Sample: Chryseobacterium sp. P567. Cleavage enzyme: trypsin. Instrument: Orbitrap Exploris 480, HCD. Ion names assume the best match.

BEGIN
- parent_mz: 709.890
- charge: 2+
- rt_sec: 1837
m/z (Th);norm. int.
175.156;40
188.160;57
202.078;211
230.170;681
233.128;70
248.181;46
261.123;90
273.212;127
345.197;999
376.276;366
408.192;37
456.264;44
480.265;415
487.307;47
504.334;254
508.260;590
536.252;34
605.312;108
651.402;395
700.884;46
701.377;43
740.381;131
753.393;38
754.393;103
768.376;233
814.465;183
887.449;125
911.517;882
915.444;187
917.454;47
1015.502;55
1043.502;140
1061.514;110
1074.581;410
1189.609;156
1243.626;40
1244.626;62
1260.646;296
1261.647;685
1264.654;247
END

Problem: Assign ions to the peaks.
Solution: 376.276 -> y1 +K(+229.16), 504.334 -> y2 +Q, 651.402 -> y3 +F, 814.465 -> y4 +Y, 911.517 -> y5 +P, 456.264 -> y5++, 1074.581 -> y6 +Y, 345.197 -> b1 +(+229.16)-D, 508.260 -> b2 +Y, 605.312 -> b3 +P, 768.376 -> b4 +Y, 915.444 -> b5 +F, 1043.502 -> b6 +Q, 487.307 -> y2-NH3, 480.265 -> a2, 740.381 -> a4, 887.449 -> a5, 1015.502 -> a6, 700.884 -> prec-H2O++, 701.377 -> prec-NH3++, 233.128 -> int(YP-CO), 261.123 -> int(YP), 408.192 -> int(PYF), 536.252 -> int(PYFQ), 230.170 -> tag ion

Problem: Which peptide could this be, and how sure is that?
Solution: (+229.16)-DYPYFQK(+229.16)
Certainty: secure, 99%